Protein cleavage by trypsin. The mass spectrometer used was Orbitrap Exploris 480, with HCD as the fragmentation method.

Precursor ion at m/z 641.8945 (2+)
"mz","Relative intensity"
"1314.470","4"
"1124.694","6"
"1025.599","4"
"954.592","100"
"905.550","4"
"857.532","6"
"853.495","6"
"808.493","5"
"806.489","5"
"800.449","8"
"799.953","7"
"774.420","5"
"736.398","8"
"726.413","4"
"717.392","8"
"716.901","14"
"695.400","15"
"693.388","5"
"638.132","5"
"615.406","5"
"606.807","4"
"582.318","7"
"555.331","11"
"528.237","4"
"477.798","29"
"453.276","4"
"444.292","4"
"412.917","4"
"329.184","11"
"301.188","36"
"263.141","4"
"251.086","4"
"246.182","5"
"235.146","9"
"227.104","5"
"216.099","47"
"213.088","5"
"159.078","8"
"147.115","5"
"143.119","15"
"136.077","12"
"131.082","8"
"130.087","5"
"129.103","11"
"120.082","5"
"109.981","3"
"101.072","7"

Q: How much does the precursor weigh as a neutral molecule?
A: Subtract 1.00728 from the m/z and multiply the result by 2: 1281.774 Da.

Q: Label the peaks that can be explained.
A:
ion	m/z
y1-H2O	129.103
y1-NH3	130.087
a2	131.082
y1	147.115
b2	159.078
b3	216.099
internal PE	227.104
a4	301.188
b4	329.184
internal IPEL	453.276
y8(2+)	477.798
internal PELLE	582.318
y5	615.406
internal PELLEL	695.400
y7	857.532
y8	954.592
y10	1124.694

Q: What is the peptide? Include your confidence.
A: SAGIPELLELLK
Conf.: 90%

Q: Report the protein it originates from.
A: PRC-barrel domain protein (DEACI_0527, A0A8S0VVP1), residues 77 to 88.

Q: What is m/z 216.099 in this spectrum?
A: The peak at m/z 216.099 is assigned to b3, which represents the first 3 residues (SAG), charge 1+.